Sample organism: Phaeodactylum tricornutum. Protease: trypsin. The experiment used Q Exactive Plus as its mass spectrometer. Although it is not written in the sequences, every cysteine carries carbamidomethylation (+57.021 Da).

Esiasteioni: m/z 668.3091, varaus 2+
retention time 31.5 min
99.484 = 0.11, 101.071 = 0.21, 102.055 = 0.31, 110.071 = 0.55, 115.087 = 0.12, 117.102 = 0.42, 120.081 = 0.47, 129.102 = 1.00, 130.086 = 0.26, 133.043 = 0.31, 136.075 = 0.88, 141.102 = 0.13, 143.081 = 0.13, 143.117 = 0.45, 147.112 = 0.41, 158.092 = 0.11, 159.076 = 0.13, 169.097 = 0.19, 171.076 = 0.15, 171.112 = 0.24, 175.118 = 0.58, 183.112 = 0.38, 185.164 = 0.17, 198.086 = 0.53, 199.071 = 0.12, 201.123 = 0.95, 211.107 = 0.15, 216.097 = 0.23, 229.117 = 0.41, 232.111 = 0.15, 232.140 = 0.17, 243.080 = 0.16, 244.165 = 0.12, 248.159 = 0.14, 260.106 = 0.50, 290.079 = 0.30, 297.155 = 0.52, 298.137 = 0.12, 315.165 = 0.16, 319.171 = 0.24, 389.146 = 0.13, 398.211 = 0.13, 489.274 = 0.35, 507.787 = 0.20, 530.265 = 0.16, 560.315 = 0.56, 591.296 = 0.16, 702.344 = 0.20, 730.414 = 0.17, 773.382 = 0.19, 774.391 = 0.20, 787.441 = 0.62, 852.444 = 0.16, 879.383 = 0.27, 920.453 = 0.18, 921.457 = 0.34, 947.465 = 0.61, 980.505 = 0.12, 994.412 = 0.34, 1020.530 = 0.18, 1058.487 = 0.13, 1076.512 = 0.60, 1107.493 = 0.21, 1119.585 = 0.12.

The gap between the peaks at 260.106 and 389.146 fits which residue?
The gap equals 129.040 and corresponds to glutamate (E), which has a residue mass of 129.043.

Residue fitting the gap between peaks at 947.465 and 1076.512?
The match is glutamate (E): gap 129.047, residue mass 129.043.

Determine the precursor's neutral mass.
Subtract 1.00728 from the m/z and multiply the result by 2: 1334.604 Da.

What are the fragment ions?
imm. E: 102.06
imm. C(cam): 133.04
y1-NH3: 158.09
y1: 175.12
a2: 232.11
y2: 232.14
b2: 260.11
GLSG internal: 315.17
y3: 319.17
b3: 389.15
y5: 489.27
y6: 560.32
y8: 730.41
y9: 787.44
y10: 947.47
y11-H2O: 1058.49
y11: 1076.51

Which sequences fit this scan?
VCECGGIAGLSGR
Estimated probability: 99%
Lower-ranked matches: none found